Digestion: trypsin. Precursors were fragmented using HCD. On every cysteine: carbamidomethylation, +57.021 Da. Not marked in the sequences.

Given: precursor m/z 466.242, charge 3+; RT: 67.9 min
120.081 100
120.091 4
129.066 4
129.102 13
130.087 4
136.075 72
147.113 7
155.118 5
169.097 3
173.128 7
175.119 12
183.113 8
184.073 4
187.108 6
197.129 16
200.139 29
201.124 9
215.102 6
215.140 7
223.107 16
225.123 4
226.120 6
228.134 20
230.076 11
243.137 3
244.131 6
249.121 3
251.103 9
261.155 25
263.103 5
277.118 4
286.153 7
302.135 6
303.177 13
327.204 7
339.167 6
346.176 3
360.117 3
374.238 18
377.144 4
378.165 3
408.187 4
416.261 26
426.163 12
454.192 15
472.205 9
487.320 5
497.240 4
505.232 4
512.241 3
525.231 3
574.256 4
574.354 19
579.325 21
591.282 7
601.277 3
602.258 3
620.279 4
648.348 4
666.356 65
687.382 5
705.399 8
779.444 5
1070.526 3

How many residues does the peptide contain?
12 amino acid residues.

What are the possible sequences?
NLVDSYMSIINK - 99%

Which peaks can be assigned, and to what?
y1 = 147.113, y2 = 261.155, y3 = 374.238, y4 = 487.320, y5 = 574.354, y6 = 705.399, y9 = 1070.526, b2 = 228.134, b3 = 327.204, y1-H2O = 129.102, y1-NH3 = 130.087, y2-NH3 = 244.131, y6-H2O = 687.382, b5-NH3 = 512.241, a2 = 200.139, VDS internal = 302.135, imm Y = 136.075
Likely interfering peptide: ELNDFISYLQR (3+, m/z 466.57): y1 = 175.119, y2 = 303.177, y3 = 416.261, b4 = 472.205, y4 = 579.325, y5 = 666.356, y6 = 779.444